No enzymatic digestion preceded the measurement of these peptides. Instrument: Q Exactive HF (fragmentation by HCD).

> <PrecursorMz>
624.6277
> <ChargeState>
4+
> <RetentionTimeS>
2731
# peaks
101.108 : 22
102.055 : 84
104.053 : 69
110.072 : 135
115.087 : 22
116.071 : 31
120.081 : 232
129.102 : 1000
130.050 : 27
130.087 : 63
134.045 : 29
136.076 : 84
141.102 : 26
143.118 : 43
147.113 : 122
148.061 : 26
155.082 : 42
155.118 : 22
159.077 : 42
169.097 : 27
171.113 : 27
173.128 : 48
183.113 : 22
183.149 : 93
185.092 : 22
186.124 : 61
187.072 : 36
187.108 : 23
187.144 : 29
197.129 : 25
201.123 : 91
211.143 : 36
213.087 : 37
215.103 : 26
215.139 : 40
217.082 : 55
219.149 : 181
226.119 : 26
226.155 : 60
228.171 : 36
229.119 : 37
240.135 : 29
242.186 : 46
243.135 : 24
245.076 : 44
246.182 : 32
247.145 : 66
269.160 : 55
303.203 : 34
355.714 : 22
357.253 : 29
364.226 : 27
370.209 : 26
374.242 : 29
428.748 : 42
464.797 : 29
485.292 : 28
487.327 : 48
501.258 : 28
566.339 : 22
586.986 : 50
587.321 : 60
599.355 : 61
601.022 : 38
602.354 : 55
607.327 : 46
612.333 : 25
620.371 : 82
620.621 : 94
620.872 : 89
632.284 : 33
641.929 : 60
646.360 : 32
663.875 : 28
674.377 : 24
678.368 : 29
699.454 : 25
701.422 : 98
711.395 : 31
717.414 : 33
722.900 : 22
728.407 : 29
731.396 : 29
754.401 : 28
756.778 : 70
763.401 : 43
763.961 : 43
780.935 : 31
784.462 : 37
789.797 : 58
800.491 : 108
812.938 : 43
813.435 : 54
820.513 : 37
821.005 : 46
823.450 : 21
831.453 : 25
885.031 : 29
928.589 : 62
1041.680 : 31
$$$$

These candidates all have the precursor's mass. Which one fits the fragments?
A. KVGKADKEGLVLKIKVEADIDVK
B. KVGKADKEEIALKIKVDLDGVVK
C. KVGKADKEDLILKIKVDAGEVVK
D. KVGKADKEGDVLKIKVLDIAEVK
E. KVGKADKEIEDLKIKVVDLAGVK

E
In terms of matched b and y ions, the counts are 10 for A, 12 for B, 12 for C, 11 for D and 26 for E.

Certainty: high
Ion assignments:
- y1-H2O, 129.102
- y1, 147.113
- y8, 800.491
- y7, 701.422
- p-NH3(4+)+i, 620.621
- p-NH3(4+)+2i, 620.872
- imm(E), 102.055
- p-NH3(4+), 620.371
- y21(3+), 756.778
- y1-NH3, 130.087
- y9, 928.589
- b6, 599.355
- y12(2+), 641.929
- y22(3+), 789.797
- y6, 602.354
- y5, 487.327
- b11(2+), 607.327
- y14(2+), 763.961
- b8(2+), 428.748
- b14(2+), 784.462
- y15(2+), 820.513
- b2, 228.171
- b2-NH3, 211.143
- y3, 303.203
- y2, 246.182
- y10, 1041.680
- y4, 374.242
- y16(2+), 885.031
- y9(2+), 464.797
- b9(2+), 485.292
- b12(2+), 663.875
- b7(2+), 364.226
- y13(2+), 699.454
- b7-NH3(2+), 355.714
- a1, 101.108